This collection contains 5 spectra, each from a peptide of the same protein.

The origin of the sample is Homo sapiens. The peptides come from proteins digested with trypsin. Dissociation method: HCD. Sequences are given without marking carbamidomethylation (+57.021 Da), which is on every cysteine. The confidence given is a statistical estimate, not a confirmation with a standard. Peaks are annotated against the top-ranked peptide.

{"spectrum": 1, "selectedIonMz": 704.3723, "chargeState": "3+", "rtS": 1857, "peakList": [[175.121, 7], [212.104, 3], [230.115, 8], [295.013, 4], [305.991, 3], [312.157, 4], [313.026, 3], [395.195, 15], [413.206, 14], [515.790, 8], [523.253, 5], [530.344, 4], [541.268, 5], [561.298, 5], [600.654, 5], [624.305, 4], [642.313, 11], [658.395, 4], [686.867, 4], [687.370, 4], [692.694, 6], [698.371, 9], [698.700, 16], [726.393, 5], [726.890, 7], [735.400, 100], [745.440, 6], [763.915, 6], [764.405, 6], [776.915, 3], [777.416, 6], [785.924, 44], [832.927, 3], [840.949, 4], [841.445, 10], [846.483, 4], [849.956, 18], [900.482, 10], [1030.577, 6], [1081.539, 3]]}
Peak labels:
175.121 → y1
530.344 → y4
658.395 → y5
745.440 → y6
846.483 → y7
1030.577 → y9
515.790 → y9 2+
686.867 → y12 2+
735.400 → y13 2+
785.924 → y14 2+
849.956 → y15 2+
900.482 → y16 2+
600.654 → y16 3+
312.157 → b3
413.206 → b4
541.268 → b5
642.313 → b6
1081.539 → b10
726.393 → y13-H2O 2+
726.890 → y13-NH3 2+
776.915 → y14-H2O 2+
777.416 → y14-NH3 2+
840.949 → y15-H2O 2+
841.445 → y15-NH3 2+
395.195 → b4-H2O
523.253 → b5-H2O
624.305 → b6-H2O
698.371 → prec-H2O 3+
698.700 → prec-NH3 3+
212.104 → int TQ-H2O
230.115 → int TQ
687.370 → y12 2+ iso1
Shortlist:
- (-17.03)-QSLTQTPGREPSTSQVQKR, 0.99

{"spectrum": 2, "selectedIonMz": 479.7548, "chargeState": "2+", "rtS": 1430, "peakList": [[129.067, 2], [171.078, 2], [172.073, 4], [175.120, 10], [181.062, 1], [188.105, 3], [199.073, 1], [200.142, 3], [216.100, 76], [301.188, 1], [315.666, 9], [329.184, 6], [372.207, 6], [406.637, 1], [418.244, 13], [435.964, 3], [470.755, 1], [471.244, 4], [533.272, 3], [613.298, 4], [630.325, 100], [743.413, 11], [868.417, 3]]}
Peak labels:
175.120 → y1
418.244 → y3
533.272 → y4
630.325 → y5
315.666 → y5 2+
743.413 → y6
372.207 → y6 2+
216.100 → b2
329.184 → b3
613.298 → y5-NH3
199.073 → b2-NH3
188.105 → a2
301.188 → a3
470.755 → prec-H2O 2+
471.244 → prec-NH3 2+
Shortlist:
- TNIPDKDR, 0.99

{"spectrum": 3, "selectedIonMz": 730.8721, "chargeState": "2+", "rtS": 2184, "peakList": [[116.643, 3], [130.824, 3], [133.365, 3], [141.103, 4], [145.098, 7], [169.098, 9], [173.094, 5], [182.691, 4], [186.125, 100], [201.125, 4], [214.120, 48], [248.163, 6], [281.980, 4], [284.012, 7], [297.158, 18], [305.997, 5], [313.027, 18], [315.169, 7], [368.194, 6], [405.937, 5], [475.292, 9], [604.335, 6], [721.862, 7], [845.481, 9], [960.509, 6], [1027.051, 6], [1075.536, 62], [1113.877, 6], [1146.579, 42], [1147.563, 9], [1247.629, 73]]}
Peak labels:
248.163 → y2
475.292 → y4
604.335 → y5
845.481 → y7
960.509 → y8
1075.536 → y9
1146.579 → y10
1247.629 → y11
214.120 → b2
315.169 → b3
297.158 → b3-H2O
368.194 → b4-H2O
186.125 → a2
721.862 → prec-H2O 2+
145.098 → int TA-CO
173.094 → int TA
201.125 → int VT
Shortlist:
- NVTAN(+0.98)DLQENITK, 0.99

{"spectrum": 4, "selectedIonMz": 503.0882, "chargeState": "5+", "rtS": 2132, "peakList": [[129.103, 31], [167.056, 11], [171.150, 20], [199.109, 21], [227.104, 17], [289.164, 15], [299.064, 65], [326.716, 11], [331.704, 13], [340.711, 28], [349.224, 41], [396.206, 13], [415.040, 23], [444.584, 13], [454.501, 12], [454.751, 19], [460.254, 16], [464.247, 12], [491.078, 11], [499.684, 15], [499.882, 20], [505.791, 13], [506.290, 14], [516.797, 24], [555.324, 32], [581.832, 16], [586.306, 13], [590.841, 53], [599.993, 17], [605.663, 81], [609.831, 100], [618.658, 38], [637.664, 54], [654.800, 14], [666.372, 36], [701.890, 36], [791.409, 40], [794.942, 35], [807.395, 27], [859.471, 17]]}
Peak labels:
289.164 → y2
791.409 → y7
396.206 → y7 2+
460.254 → y8 2+
516.797 → y9 2+
609.831 → y11 2+
666.372 → y12 2+
444.584 → y12 3+
701.890 → y13 2+
794.942 → y15 2+
859.471 → y16 2+
605.663 → y17 3+
129.103 → b2 2+
349.224 → b6 2+
505.791 → b9 2+
555.324 → b10 2+
590.841 → b11 2+
340.711 → b6-NH3 2+
581.832 → b11-H2O 2+
499.684 → prec-NH3 5+
199.109 → int PT
227.104 → int PE
499.882 → prec-NH3 5+ iso1
506.290 → b9 2+ iso1
Shortlist:
- KKKNPTPESVAIGELKGTSKENR, 0.99

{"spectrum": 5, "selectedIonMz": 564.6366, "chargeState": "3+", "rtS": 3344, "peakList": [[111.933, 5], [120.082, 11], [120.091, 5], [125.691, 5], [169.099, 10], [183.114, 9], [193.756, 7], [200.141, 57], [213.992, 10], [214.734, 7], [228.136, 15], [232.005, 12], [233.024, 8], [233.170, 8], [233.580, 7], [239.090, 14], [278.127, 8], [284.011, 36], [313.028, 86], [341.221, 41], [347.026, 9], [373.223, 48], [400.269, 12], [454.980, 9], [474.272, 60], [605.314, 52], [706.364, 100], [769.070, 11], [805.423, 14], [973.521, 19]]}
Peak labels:
373.223 → y3
474.272 → y4
605.314 → y5
706.364 → y6
805.423 → y7
973.521 → y9
228.136 → b2
341.221 → b3
200.141 → a2
169.099 → int PA
120.082 → immonium F
Shortlist:
- NLLFSGSPAVTMTPTR, 0.99

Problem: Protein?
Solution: Rho GTPase-activating protein 19 (ARHGAP19, Q14CB8).

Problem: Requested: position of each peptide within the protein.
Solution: TNIPDKDR (216-223), NVTANDLQENITK (280-292), QSLTQTPGREPSTSQVQKR (399-417), KKKNPTPESVAIGELKGTSKENR (441-463), NLLFSGSPAVTMTPTR (464-479).

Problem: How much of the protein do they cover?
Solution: 79 out of 494 residues (16%).